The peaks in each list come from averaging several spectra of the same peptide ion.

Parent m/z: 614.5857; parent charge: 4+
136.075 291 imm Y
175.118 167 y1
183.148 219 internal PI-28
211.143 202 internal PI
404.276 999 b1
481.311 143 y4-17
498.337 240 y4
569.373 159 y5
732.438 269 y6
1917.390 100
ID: (itraq8)-VPIIC(cam)TGN(deam)DFSTLYAPLIR
Confidence: probable, 90%
Bond coverage: 5 of 18
Protein: Ribulose bisphosphate carboxylase/oxygenase activase, chloroplastic (RCA, P10896)
Position in protein: 278-296

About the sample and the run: Species of origin: Arabidopsis thaliana. Tandem mass spectra were obtained by HCD.